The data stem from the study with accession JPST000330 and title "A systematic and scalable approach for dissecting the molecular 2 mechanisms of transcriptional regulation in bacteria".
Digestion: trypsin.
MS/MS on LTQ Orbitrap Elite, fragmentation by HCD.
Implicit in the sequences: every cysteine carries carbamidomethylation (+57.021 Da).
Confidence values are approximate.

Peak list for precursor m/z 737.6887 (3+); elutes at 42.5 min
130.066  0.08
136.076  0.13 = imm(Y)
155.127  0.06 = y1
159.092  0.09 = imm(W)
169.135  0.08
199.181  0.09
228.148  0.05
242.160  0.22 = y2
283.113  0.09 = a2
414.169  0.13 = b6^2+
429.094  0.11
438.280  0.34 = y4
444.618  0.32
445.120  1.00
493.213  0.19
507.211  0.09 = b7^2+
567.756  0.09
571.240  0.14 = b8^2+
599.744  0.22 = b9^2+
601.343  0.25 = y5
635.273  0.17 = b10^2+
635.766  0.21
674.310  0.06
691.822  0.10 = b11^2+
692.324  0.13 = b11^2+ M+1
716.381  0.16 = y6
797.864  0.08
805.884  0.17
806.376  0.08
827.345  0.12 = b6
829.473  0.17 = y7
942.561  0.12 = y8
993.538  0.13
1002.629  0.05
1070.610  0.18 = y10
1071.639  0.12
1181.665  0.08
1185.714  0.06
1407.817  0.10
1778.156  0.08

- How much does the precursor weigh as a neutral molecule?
  The calculation (m/z − 1.00728) × 3 returns 2210.044 Da.

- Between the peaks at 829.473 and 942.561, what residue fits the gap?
  That is a gap of 113.088, so it matches leucine or isoleucine (L/I) (residue mass 113.084).

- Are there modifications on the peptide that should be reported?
  Yes, this peptide carries oxidation on M1 and a heavy SILAC label on K18.

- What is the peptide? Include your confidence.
  1. M(+15.99)YQHHNWQGALLDYPVSK(+8.01) (confidence 98%)

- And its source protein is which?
  Oxaloacetate tautomerase YcgM (ycgM, P76004), residues 1 to 18.

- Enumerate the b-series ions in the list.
  b6, b7, b8, b9, b10 and b11.